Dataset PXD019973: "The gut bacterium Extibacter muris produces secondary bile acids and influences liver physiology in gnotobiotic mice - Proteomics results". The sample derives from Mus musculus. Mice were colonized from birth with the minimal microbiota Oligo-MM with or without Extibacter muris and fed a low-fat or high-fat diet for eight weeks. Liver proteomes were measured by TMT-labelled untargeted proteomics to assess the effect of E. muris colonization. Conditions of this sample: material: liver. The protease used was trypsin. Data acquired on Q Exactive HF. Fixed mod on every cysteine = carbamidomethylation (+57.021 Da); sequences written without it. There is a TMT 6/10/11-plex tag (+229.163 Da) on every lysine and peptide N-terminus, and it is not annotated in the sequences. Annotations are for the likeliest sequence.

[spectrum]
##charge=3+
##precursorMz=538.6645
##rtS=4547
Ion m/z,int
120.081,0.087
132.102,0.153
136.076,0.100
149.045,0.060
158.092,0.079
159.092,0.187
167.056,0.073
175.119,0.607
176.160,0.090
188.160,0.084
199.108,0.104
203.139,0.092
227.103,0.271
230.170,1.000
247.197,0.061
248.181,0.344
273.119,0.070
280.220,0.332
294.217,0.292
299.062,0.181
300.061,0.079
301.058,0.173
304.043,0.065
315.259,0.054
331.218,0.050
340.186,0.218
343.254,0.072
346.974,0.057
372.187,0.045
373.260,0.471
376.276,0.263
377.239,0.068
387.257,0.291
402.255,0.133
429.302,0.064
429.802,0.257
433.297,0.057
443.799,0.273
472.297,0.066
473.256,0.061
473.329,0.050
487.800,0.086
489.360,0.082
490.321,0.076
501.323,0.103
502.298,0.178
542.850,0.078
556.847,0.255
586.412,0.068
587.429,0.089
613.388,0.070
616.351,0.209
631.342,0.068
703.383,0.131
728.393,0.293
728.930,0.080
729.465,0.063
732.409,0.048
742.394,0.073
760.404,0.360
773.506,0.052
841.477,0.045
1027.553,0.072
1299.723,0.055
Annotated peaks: 175.119 is y1 +R; 502.298 is y4 +LVD; 631.342 is y5 +E; 728.393 is y6 +P; 841.477 is y7 +L; 1027.553 is y8 +W; 587.429 is b1 +K; 294.217 is b1++; 773.506 is b2 +W; 387.257 is b2++; 443.799 is b3++ +L; 556.847 is b5++ +PE; 613.388 is b6++ +L; 158.092 is y1-NH3; 273.119 is y2-NH3; 372.187 is y3-NH3; 340.186 is internal-LPE; 159.092 is Imm-W; 230.170 is tag ion
Shortlist:
  KWLPELVDR [almost certain]
Modifications: only the fixed ones | Calculated mass: 1612.9707 Da | Mass error: +0.6 ppm | Explained intensity: 43% | Measured neutral mass: 1612.972 Da